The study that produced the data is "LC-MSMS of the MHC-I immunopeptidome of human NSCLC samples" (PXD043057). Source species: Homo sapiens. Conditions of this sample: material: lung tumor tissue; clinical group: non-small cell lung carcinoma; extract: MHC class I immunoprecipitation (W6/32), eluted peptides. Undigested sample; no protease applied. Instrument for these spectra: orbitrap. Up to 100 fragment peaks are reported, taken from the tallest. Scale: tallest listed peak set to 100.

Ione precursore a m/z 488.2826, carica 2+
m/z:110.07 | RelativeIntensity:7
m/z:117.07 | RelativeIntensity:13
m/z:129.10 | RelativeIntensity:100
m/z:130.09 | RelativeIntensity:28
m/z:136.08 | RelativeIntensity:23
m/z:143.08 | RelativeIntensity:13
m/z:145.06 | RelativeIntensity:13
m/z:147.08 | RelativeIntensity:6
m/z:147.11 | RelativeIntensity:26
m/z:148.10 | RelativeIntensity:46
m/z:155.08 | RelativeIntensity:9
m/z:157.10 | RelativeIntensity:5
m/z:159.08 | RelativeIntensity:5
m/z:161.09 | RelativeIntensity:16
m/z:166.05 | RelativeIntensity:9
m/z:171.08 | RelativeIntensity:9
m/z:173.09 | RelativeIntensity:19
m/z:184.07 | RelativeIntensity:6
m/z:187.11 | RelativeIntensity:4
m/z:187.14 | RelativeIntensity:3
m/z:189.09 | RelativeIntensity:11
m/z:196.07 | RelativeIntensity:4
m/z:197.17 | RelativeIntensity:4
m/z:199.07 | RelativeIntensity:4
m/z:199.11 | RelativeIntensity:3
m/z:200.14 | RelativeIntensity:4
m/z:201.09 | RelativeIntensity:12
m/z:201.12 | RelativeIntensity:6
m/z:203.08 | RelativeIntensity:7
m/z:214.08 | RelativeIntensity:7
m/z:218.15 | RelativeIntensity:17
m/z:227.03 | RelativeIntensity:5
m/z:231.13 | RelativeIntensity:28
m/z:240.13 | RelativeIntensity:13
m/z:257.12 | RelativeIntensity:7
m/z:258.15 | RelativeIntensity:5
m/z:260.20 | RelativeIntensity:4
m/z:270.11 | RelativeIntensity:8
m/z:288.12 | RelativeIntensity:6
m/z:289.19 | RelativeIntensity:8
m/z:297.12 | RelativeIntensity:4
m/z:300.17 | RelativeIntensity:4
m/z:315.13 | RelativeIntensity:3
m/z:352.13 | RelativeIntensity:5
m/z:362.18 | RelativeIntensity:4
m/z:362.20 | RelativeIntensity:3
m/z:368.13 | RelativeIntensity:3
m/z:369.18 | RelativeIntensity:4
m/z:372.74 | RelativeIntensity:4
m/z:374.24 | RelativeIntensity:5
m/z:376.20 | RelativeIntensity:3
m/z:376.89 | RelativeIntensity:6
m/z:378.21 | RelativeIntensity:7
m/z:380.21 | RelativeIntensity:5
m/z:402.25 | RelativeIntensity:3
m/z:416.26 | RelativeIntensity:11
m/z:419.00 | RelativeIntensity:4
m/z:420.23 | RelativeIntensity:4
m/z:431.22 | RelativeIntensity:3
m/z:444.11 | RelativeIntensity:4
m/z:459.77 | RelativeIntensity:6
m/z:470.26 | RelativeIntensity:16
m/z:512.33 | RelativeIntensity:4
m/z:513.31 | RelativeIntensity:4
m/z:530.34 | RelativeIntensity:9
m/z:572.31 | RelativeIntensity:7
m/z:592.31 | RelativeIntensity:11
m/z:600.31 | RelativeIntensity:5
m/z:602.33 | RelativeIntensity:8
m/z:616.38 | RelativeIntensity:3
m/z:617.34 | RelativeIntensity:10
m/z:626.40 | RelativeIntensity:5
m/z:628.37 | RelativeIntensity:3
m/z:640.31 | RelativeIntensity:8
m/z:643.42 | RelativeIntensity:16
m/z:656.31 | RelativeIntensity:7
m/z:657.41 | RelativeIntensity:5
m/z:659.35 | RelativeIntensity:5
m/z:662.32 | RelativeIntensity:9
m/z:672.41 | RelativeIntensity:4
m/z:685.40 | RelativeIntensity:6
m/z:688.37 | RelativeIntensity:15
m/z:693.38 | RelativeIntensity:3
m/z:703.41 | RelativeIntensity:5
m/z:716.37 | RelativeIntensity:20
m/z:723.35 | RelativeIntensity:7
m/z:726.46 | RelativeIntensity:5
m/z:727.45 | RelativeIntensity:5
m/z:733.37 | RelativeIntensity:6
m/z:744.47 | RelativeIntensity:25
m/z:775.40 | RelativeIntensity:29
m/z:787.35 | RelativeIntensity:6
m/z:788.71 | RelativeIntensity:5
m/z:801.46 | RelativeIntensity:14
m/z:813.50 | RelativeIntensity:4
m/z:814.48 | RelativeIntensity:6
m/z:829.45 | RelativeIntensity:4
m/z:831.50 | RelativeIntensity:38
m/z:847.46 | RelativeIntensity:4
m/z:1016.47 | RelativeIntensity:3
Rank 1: GSSTIRNLK 0.99
Modified residues: none
Formula: C40H74N14O14
Calculated mass: 974.5509 Da
Mass error: -0.3 ppm
Explained intensity: 41%
Protein's organism: Homo sapiens
Order taken from the database: none
Peak identities: 129.10 is y1-H2O+ | 831.50 is y7+ | 130.09 is y1-NH3+ | 147.11 is y1+ | 744.47 is y6+ | 716.37 is b7+ | 643.42 is y5+ | 688.37 is a7+ | 801.46 is a8+ | 145.06 is b2+ | 117.07 is a2+ | 416.26 is y7++ | 530.34 is y4+ | 602.33 is b6+ | 214.08 is b3-H2O+ | 814.48 is y7-NH3+ | 459.77 is y8++ | 726.46 is y6-H2O+ | 727.45 is y6-NH3+ | 374.24 is y3+ | 626.40 is y5-NH3+ | 372.74 is y6++ | 813.50 is y7-H2O+ | 513.31 is y4-NH3+ | 829.45 is b8+ | 260.20 is y2+ | 512.33 is y4-H2O+ | 315.13 is b4-H2O+